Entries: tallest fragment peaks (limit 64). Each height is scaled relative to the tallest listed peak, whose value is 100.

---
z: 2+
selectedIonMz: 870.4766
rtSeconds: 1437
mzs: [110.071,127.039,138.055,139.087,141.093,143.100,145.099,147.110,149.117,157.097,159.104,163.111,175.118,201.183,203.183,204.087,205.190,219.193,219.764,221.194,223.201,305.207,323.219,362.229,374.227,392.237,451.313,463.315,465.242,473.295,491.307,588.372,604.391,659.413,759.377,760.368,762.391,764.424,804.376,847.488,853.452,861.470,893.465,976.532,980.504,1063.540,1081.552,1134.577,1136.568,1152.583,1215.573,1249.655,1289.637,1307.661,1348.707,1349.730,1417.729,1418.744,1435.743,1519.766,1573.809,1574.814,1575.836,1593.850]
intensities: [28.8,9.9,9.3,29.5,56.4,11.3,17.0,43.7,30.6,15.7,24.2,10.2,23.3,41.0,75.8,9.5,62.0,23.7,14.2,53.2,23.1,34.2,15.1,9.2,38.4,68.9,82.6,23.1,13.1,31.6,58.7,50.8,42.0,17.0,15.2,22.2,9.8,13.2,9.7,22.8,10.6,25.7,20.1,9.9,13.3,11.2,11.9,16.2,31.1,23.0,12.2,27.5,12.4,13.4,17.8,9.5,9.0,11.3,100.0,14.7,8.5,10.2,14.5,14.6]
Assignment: (itraq8)-SVIC(cam)ESTAHK(itraq8) (prob. 99%)
Mods: an iTRAQ 8-plex tag on the N-terminus, carbamidomethylation on C4 and an iTRAQ 8-plex tag on K10; Precursor neutral mass: 1738.939 Da
Interpreted peaks: [(110.071, "Imm-H"), (392.237, "b1"), (451.313, "y1"), (463.315, "a2"), (473.295, "b2-H2O"), (491.307, "b2"), (588.372, "y2"), (604.391, "b3"), (659.413, "y3"), (764.424, "b4"), (847.488, "y5"), (861.470, "precursor-H2O²⁺"), (893.465, "b5"), (976.532, "y6"), (980.504, "b6"), (1063.540, "b7-H2O"), (1081.552, "b7"), (1134.577, "b8-H2O"), (1136.568, "y7"), (1152.583, "b8"), (1249.655, "y8"), (1289.637, "b9"), (1348.707, "y9")]

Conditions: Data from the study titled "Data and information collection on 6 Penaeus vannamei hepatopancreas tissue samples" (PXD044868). Taxon: Penaeus vannamei. Sample details: material: hepatopancreas; treatment: white spot syndrome virus infection; time: 12 h post infection. Protein cleavage by trypsin. Acquisition was done on Q Exactive HF.